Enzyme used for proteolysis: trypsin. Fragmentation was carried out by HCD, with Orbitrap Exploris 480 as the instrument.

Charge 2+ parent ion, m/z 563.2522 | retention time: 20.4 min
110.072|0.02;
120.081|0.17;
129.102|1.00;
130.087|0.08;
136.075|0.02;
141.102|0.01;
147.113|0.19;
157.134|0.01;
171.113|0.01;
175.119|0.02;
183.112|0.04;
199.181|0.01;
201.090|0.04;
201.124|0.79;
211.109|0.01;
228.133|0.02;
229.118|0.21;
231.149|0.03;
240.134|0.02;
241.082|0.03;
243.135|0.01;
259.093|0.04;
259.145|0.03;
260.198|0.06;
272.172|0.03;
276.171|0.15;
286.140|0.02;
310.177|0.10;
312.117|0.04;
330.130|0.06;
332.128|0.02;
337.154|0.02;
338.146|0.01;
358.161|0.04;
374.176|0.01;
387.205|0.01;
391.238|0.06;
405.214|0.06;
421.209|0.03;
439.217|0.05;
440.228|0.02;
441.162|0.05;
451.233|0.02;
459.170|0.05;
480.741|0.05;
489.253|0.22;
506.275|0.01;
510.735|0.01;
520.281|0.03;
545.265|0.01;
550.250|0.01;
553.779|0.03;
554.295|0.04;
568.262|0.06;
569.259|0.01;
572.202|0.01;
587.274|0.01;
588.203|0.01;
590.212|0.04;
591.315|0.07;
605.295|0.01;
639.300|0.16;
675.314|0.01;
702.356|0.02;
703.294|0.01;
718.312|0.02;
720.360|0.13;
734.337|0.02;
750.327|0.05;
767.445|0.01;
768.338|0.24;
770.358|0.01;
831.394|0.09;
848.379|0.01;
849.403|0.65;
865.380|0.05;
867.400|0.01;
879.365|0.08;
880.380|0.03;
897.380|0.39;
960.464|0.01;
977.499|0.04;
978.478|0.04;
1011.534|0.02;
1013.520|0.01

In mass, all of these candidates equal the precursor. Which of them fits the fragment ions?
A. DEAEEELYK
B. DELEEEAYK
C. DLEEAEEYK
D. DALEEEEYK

DLEEAEEYK, candidate C. b and y ions that find a matching peak: 2 for A, 5 for B, 9 for C and 4 for D.

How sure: 0.99
Interpreted peaks: y1+ at 147.113, y2+ at 310.177, y3+ at 439.217, y4+ at 568.262, y5+ at 639.300, y6+ at 768.338, y7+ at 897.380, b2+ at 229.118, b3+ at 358.161, y1-H2O+ at 129.102, y1-NH3+ at 130.087, y3-H2O+ at 421.209, y4-H2O+ at 550.250, y6-H2O+ at 750.327, y7-H2O+ at 879.365, b2-H2O+ at 211.109, a2+ at 201.124, EEA-H2O internal at 312.117, EEA internal at 330.130, EEAE internal at 459.170, imm(Y) at 136.075